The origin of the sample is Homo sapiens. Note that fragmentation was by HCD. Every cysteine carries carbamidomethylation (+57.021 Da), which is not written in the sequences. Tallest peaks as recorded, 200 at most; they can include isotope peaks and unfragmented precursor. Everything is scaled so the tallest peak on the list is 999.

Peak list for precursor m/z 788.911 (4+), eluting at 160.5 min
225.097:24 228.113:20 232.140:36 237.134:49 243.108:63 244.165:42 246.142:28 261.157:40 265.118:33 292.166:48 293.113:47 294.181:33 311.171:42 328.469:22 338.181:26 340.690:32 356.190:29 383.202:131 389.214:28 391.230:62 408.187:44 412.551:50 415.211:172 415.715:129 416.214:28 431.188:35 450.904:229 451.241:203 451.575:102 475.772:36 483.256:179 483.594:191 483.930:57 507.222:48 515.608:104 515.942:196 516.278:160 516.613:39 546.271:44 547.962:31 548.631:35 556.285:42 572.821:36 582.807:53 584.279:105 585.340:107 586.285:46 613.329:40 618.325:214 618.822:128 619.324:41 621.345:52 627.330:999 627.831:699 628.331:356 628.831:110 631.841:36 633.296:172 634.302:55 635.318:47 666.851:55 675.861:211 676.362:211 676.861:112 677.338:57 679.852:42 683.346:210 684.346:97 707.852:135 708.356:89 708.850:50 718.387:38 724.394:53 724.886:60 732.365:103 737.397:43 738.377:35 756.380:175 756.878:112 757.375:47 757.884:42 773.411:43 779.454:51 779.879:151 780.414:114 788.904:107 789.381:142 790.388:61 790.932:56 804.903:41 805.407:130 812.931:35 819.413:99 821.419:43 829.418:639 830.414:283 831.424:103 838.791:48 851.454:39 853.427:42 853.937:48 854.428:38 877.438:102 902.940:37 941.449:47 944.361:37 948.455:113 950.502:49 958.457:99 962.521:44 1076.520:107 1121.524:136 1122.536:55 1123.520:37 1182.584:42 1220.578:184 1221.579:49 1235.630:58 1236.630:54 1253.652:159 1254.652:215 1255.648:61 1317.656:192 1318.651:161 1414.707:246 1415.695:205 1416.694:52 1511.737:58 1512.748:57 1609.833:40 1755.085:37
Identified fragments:
int. HV: 237.134
y2: 246.142
y4-NH3++: 265.118
int. PPP: 292.166
int. YE: 293.113
int. PPV: 294.181
y3: 383.202
int. PPPP: 389.214
int. PPPV: 391.230
y7++: 415.211
y7++ M+1: 415.715
y7++ M+2: 416.214
b12+++: 450.904
b12+++ M+1: 451.241
b12+++ M+2: 451.575
b8++: 475.772
b13+++: 483.256
b13+++ M+1: 483.594
b13+++ M+2: 483.930
b14+++: 515.608
y4: 546.271
b15+++: 547.962
b10-H2O++: 582.807
b5-NH3: 584.279
int. PPPPPV: 585.340
int. PPVYE: 586.285
b11-H2O++: 618.325
b11-H2O++ M+1: 618.822
b11-H2O++ M+2: 619.324
b11++: 627.330
b11++ M+1: 627.831
b11++ M+2: 628.331
b11++ M+3: 628.831
y5: 633.296
y5 M+1: 634.302
b12-H2O++: 666.851
b12++: 675.861
b12++ M+1: 676.362
b12++ M+2: 676.861
int. PVSYHV: 683.346
int. PVSYHV M+1: 684.346
y12++: 707.852
y12++ M+1: 708.356
b13++: 724.394
y6: 732.365
b6: 738.377
y13++: 756.380
y13++ M+1: 756.878
y13++ M+2: 757.375
y13++ M+3: 757.884
parent++++: 788.904
y14++: 804.903
b15-NH3++: 812.931
b15++: 821.419
y7: 829.418
y7 M+1: 830.414
y7 M+2: 831.424
b7: 851.454
y15++: 853.427
y8-NH3: 941.449
y17++: 950.502
y8: 958.457
y9: 1121.524
y9 M+1: 1122.536
y10: 1220.578
y10 M+1: 1221.579
b11-H2O: 1235.630
b11-H2O M+1: 1236.630
b11: 1253.652
b11 M+1: 1254.652
b11 M+2: 1255.648
y11: 1317.656
y11 M+1: 1318.651
y12: 1414.707
y13: 1511.737
y13 M+1: 1512.748
Best candidate: TKEELHLVMTAPPPPPPPVYEPVSYHVQ
Certainty: 99%
Modified residues: none | Elemental formula: C147H222N34O41S | Protein match: Ezrin (EZR, P15311) | Residues: 459-486 | Protein's organism: Homo sapiens | Observed mass: 3151.615 Da